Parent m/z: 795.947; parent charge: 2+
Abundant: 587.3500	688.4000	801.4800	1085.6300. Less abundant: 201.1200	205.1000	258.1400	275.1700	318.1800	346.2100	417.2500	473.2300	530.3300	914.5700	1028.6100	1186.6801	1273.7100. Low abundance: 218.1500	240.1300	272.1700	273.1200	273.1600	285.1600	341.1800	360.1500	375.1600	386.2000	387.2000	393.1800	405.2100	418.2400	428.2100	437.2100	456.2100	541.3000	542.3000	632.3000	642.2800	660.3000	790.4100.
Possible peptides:
  FGISTGNIITGLAAGAK (almost certain, 99%)
Formula: C71H119N19O22
Calculated mass: 1589.8777 Da
Bond coverage: 14 of 16
Protein match: Carbamoyl-phosphate synthase [ammonia], mitochondrial (Cps1, P07756)
Species: Rattus norvegicus
Cleavage: one end was not made by the enzyme
Order taken from the database: F1-G2, A16-K17
Peak labels:
201.1200 → y2-NH3
205.1000 → b2
218.1500 → y2
258.1400 → y3-NH3
273.1200 → internal-TGN
275.1700 → y3
318.1800 → b3
346.2100 → y4
360.1500 → internal-STGN
387.2000 → b4-H2O
405.2100 → b4
417.2500 → y5
530.3300 → y6
587.3500 → y7
660.3000 → b7-NH3
688.4000 → y8
790.4100 → b8
801.4800 → y9
914.5700 → y10
1028.6100 → y11
1085.6300 → y12
1186.6801 → y13
1273.7100 → y14

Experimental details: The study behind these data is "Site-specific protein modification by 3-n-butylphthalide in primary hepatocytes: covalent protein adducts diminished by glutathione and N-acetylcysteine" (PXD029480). The specimen is from Rattus norvegicus. Digestion enzyme: trypsin. Mass spectrometer: Q Exactive HF-X.